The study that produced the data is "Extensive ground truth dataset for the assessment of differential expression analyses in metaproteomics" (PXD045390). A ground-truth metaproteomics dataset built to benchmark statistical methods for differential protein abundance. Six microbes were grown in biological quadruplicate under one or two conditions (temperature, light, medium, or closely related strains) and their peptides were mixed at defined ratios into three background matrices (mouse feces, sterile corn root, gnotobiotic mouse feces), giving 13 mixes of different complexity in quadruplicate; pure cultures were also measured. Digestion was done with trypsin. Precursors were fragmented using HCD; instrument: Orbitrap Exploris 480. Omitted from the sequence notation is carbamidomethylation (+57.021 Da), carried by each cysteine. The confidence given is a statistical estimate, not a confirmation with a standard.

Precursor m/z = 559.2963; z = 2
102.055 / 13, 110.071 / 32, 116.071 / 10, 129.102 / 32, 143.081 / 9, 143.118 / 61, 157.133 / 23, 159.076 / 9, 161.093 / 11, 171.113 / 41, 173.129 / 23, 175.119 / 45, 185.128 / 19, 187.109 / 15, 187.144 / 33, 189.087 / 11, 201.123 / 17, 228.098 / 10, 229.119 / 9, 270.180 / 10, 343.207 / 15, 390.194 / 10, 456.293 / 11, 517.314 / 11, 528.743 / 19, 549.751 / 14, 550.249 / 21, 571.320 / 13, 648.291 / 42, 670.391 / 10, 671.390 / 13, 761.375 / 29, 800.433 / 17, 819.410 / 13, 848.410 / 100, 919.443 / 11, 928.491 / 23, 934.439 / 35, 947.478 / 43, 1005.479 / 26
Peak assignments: {"175.119": "y1", "648.291": "y5", "761.375": "y6", "848.410": "y7", "947.478": "y8", "171.113": "b2", "270.180": "b3", "143.118": "a2", "173.129": "int(SL-CO)", "187.109": "int(VS)", "201.123": "int(SL)", "102.055": "imm E"}
Top candidate: GIVSLNETER, probability 99%
Mods: none; Monoisotopic mass: 1116.5775 Da; Error: +0.5 ppm; Backbone bonds with an ion: 5 of 9; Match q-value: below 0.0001; Observed mass: 1116.578 Da